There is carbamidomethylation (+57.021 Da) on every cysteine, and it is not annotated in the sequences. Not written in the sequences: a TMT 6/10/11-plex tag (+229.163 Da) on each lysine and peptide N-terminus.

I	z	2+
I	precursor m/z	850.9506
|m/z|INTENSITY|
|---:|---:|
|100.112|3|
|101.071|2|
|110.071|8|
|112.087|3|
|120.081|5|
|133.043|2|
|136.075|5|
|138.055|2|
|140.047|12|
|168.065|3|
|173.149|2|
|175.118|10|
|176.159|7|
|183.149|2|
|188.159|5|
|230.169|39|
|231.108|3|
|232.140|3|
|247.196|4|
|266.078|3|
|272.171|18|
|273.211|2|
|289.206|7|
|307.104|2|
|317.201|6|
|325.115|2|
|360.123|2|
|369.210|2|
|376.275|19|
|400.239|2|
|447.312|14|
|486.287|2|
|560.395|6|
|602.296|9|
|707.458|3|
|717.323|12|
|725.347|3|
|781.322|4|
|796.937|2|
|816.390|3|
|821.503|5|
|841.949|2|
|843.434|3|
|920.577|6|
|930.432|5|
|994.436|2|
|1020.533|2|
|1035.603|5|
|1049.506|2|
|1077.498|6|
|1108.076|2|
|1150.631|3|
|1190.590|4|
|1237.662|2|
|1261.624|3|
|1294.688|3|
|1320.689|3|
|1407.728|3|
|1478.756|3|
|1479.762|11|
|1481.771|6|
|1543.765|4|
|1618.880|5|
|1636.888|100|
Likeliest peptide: SM[+15.9949]SDDVNFLAK
Match confidence: 99%
Alternatives: none in contention
Mods: oxidation on M2 | Chemical formula: C68[13C]8H123N15[15N]2O24S | Calculated monoisotopic mass: 1699.8857 Da | Error: +0.6 ppm | Explained intensity: 40% | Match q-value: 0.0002 | Source protein: Uncharacterized protein (NEMVEDRAFT_v1g236578, A7RRT7) | Position in protein: 66-76 | Species: Nematostella vectensis
Fragment matches: imm F 120.08; tag ion 230.17; a1 289.21; b1 317.20; y1 376.28; b2-CH4SO 400.24; y2 447.31; y3 560.40; b4-CH4SO 602.30; y4 707.46; b5-CH4SO 717.32; b5 781.32; b6-CH4SO 816.39; y5 821.50; p-H2O²⁺ 841.95; y6 920.58; b7-CH4SO 930.43; b7 994.44; y7 1035.60; b8-CH4SO 1077.50; y8 1150.63; b9-CH4SO 1190.59; y9 1237.66; b10-CH4SO 1261.62; y10-CH4SO 1320.69

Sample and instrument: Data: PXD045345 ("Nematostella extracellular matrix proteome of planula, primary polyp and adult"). Sampled organism(s): Nematostella vectensis. Conditions of this sample: material: decellularized mesoglea (extracellular matrix). Proteolytic enzyme: trypsin. Acquired on Q Exactive.